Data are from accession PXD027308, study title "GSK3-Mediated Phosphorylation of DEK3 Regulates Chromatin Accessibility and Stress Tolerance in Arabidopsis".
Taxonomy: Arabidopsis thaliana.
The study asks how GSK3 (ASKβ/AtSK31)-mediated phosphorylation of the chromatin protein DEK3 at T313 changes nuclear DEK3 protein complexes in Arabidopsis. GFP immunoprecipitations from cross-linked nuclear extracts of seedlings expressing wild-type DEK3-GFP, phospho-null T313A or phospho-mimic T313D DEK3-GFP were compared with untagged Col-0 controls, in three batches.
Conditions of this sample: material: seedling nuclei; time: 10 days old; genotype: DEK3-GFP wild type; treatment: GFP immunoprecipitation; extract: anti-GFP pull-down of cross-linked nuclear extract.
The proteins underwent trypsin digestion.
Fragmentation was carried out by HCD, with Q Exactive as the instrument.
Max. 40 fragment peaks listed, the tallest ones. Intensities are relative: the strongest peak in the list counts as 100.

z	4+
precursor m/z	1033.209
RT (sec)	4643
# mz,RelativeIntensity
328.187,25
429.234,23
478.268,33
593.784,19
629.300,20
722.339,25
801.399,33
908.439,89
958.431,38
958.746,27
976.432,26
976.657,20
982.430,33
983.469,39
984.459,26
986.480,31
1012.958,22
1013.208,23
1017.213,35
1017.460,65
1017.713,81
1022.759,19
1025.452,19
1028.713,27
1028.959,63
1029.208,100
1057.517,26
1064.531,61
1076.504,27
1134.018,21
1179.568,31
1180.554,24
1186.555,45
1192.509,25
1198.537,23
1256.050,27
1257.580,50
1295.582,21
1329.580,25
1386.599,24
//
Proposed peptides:
  VEVTKDEGQAEATNM[Oxidation]DEDADGKKEQTDDGVSVEDTVMK (0.99)
Mods: oxidation on M15
Chemical formula: C165H269N45O74S2
Bond coverage: 19 of 37
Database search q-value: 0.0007
Precursor neutral mass: 4128.807 Da
Order not fixed by the main ion series: V1-V3, K5-E7, G8-Q9, A19-D20, G21-D27, G29-V30, S31-V32, E33-D34, T35-K38
Annotated peaks: 328.187: b3, 429.234: b4, 478.268: y4, 593.784: b11^2+, 629.300: b12^2+, 722.339: y6, 801.399: b7, 908.439: y8, 983.469: y18^2+, 986.480: b9, 1017.213: parent-CH4SO^4+, 1017.460: parent-CH4SO^4+ M+1, 1017.713: parent-CH4SO^4+ M+2, 1022.759: b28^3+, 1028.713: parent-H2O^4+, 1028.959: parent-NH3^4+, 1029.208: parent-NH3^4+ M+1, 1057.517: b10, 1064.531: y10, 1076.504: y20^2+, 1134.018: y21^2+, 1179.568: y11, 1186.555: b11, 1198.537: y22^2+, 1256.050: y23^2+, 1257.580: b12, 1329.580: y24^2+, 1386.599: y25^2+